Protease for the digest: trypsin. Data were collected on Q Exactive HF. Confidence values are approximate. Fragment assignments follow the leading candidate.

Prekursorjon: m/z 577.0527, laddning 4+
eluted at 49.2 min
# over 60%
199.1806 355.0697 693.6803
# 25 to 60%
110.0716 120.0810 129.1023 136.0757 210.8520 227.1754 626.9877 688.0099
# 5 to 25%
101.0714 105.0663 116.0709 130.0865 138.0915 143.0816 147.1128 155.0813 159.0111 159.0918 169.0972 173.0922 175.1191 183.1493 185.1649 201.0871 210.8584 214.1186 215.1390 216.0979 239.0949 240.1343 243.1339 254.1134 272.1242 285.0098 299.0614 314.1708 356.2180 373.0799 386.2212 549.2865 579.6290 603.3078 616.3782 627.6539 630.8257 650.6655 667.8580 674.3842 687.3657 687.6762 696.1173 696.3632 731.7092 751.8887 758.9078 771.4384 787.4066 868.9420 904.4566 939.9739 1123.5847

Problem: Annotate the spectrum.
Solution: y1 +R (175.1191), y6 (674.3842), y7 +P (771.4384), y7++ (386.2212), y10 +SQH (1123.5847), y11++ +H (630.8257), y12++ +L (687.3657), y13++ +E (751.8887), y14++ +A (787.4066), y15++ +Y (868.9420), y15+++ (579.6290), y16++ +A (904.4566), y16+++ (603.3078), y17++ +A (939.9739), y17+++ (626.9877), y18+++ +A (650.6655), y19+++ +E (693.6803), b2 +LL (227.1754), b3 +E (356.2180), a2 (199.1806), internal AA (143.0816), internal EA-CO (173.0922), internal EA (201.0871), internal AAA (214.1186), internal LE-CO (215.1390), internal SQ (216.0979), internal LE (243.1339), internal EAA-H2O (254.1134), internal EAA (272.1242), internal LEA (314.1708), Imm-Q (101.0714), Imm-H (110.0716), Imm-Y (136.0757)

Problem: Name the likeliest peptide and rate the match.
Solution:
* LLEAAAYAELHSQHPIAESVR: secure, 99%